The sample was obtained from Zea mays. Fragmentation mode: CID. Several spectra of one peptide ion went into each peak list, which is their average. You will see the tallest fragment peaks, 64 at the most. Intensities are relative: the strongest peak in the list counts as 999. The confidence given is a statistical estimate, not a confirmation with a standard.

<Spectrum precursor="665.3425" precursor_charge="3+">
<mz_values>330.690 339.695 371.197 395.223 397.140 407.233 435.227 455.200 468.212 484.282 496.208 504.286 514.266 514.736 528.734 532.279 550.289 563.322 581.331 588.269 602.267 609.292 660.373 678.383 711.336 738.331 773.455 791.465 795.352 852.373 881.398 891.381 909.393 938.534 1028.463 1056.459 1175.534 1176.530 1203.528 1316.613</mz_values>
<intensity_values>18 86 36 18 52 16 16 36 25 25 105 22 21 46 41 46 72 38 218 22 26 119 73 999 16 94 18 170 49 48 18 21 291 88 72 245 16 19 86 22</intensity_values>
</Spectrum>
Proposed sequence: SGHDVLEGGGFFLPPLSHK
Chance of being right: 99%
Chemical formula: C92H136N24O26
Share of listed intensity explained: 94%
Assigned peaks: 330.690 -> y(6)-H2O²⁺, 339.695 -> y(6)²⁺, 371.197 -> y(3), 395.223 -> int(PPLS), 397.140 -> b(4), 435.227 -> int(PLSH), 455.200 -> b(10)²⁺, 468.212 -> a(5), 484.282 -> y(4), 496.208 -> b(5), 528.734 -> b(11)²⁺, 532.279 -> int(PPLSH), 563.322 -> y(5)-H2O, 581.331 -> y(5), 602.267 -> b(12)²⁺, 609.292 -> b(6), 660.373 -> y(6)-H2O, 678.383 -> y(6), 738.331 -> b(7), 773.455 -> y(7)-H2O, 791.465 -> y(7), 795.352 -> b(8), 852.373 -> b(9), 881.398 -> a(10), 891.381 -> b(10)-H2O, 909.393 -> b(10), 938.534 -> y(8), 1028.463 -> a(11), 1056.459 -> b(11), 1175.534 -> a(12), 1176.530 -> a(12) 13C, 1203.528 -> b(12), 1316.613 -> b(13)